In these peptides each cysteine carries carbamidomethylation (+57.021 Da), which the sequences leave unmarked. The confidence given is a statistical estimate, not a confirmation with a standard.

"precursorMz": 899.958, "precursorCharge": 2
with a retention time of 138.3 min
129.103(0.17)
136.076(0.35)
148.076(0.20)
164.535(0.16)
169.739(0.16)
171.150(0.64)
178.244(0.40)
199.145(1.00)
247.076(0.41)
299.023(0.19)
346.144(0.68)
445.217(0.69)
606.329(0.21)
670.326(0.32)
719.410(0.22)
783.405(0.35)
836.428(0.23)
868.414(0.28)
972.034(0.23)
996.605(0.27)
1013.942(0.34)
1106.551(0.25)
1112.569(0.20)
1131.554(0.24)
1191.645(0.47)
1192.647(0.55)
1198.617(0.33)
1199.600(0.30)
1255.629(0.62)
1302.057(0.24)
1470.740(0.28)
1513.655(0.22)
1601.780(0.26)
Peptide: VVMDVGSGTGILSM(+15.99)FAAK [probable]
Intensity explained: 55%
Bond coverage: 6 of 17
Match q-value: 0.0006
Source protein: Protein arginine N-methyltransferase 1 (prmt-1, Q9U2X0)
Taxon: Caenorhabditis elegans
Ion assignments: 670.33 = y6, 783.41 = y7, 1198.62 = y12, 1255.63 = y13, 199.15 = b2, 445.22 = b4, 129.10 = y1-H2O, 606.33 = y6-CH4SO, 719.41 = y7-CH4SO, 1191.65 = y13-CH4SO, 171.15 = a2, 346.14 = VMD internal, 1192.65 = y13-CH4SO isotope

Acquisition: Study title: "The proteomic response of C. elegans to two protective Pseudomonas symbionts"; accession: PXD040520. Derived from Caenorhabditis elegans. The study asks how two protective Pseudomonas isolates from the natural C. elegans microbiota change the host proteome. Wild-type worms were raised on peptone-free medium plates with lawns of P. lurida MYb11, P. fluorescens MYb115 or the control E. coli OP50, and were harvested as young adults, with four biological replicates per diet. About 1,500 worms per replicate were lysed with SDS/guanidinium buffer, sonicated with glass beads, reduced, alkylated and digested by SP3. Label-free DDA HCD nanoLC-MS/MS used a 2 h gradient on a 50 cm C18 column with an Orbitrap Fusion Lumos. Conditions of this sample: material: whole body; genotype: wild type; treatment: Pseudomonas lurida MYb11; time: 12 h post L4 (young adult); medium: peptone-free medium plates. Digest: trypsin. The fragmentation method was HCD, and the measurements were made on Orbitrap Fusion Lumos.